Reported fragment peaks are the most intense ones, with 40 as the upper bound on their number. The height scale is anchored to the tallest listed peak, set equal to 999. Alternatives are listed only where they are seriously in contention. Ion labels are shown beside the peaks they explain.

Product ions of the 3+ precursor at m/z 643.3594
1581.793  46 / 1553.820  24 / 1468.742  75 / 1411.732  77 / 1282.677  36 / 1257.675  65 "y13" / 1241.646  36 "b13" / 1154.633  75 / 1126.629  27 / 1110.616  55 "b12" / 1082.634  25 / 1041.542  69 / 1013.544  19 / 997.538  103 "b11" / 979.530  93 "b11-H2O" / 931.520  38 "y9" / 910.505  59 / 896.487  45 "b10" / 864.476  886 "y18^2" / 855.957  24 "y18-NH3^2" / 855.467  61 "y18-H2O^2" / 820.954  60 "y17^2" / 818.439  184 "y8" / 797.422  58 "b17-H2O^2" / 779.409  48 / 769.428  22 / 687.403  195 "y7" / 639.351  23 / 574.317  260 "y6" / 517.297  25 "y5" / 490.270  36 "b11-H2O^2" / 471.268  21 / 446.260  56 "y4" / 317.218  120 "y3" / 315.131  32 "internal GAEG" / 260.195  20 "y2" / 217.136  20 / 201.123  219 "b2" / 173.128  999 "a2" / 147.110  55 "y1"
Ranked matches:
1) TVSGGRLPAGTLMLGAEGIK (very strong)
Chemical formula: C83H146N24O26S | Calculated monoisotopic mass: 1927.0561 Da | Precursor mass error: +0.1 ppm | Cleavages seen: 13 of 19 | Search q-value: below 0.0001 | Protein's organism: Sordaria macrospora | Neutral mass: 1927.056 Da | Order not shown by the fragments: T1-V2, G4-L7, P8-G10

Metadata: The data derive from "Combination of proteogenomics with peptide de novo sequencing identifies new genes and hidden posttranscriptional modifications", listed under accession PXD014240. The sample under study is from Sordaria macrospora. Sample details: strain: R19027 (wild type); genotype: wild type; genome: PRJNA391581; material: mycelium; time: 7 days; medium: BMM liquid medium; method: trypsin digestion, pH 8. Digestion: trypsin.